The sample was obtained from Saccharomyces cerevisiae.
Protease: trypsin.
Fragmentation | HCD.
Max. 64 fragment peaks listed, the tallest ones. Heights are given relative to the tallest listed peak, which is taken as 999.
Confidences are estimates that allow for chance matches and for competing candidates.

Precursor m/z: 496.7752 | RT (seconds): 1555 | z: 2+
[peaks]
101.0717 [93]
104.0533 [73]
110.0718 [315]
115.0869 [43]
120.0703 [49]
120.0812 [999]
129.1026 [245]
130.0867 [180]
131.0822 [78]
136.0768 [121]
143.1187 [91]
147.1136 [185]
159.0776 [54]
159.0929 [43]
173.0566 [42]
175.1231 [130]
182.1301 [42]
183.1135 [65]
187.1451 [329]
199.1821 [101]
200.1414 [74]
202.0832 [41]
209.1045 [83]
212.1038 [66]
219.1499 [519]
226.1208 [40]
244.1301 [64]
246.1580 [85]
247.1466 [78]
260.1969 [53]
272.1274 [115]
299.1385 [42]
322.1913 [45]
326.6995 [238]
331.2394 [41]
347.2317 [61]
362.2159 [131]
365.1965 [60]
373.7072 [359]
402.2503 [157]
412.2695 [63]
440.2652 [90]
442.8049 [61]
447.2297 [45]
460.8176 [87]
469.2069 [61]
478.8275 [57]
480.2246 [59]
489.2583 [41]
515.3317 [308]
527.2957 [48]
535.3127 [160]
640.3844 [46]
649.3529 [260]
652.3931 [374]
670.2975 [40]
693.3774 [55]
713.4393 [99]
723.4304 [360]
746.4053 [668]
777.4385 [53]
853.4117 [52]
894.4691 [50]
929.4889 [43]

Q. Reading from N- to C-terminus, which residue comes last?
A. Lysine, K.

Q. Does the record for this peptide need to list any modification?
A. None.

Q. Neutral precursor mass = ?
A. First m/z − 1.00728, then × 2: 991.536 Da.

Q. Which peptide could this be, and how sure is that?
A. {"VFPNSTSLK": "confident, 99%"}

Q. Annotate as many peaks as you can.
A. immonium F (120.08); y1-H2O (129.10); y1-NH3 (130.09); y1 (147.11); NS internal (202.08); PN internal (212.10); a2 (219.15); b2 (247.15); y2 (260.20); PNS internal (299.14); y3 (347.23); y7-NH3++ (365.20); y7++ (373.71); y5 (535.31); y6 (649.35); y7 (746.41)
Likely interfering peptide: TTLIQSAMIDHKK/3 at m/z 495.94, with y3 (412.27); y4 (527.30); y5 (640.38); y8 (929.49)